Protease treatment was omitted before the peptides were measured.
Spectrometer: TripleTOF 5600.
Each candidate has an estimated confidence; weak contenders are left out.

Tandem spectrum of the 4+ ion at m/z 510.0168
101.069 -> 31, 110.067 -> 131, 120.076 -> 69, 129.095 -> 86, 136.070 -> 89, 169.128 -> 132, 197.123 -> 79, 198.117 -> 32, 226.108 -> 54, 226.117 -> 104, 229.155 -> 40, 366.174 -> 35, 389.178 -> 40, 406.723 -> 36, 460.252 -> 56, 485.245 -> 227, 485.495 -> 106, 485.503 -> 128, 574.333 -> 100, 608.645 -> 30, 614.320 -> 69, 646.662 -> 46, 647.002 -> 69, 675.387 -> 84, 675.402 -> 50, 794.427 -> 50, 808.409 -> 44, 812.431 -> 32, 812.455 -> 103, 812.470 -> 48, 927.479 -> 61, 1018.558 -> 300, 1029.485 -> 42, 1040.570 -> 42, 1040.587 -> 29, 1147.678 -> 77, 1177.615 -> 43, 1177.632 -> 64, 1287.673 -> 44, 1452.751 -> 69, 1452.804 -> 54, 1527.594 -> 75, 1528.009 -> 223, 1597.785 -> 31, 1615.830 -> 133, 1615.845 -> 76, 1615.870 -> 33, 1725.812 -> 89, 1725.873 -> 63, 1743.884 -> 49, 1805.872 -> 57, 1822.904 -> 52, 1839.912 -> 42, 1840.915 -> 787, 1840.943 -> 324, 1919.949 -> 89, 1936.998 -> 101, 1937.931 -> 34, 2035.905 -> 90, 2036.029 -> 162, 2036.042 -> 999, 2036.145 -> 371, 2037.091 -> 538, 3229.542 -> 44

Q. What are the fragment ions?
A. y5 at 574.333; y6 +T at 675.387; y7 +H at 812.431; y7^2 at 406.723; y8 +D at 927.479; y9 +L at 1040.570; y10 +H at 1177.615; y12 +FQ at 1452.751; y13 +Y at 1615.830; y13^2 at 808.409; y14 +Q at 1743.884; y15 +P at 1840.915; y15^3 at 614.320; y16 +P at 1937.931; y16^3 at 646.662; y16^4 at 485.245; b2 +VP at 197.123; y7-H2O at 794.427; y11-H2O at 1287.673; y13-H2O at 1597.785; y14-H2O at 1725.873; y15-H2O at 1822.904; y16-H2O at 1919.949; a2 at 169.128; internal HLD at 366.174; immonium Q at 101.069; y16^4 13C at 485.495; y16^4 13C at 485.503; y16^3 13C at 647.002

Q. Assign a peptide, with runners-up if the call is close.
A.
1) VPPQYFQHLDHTGKRVD, probability 99%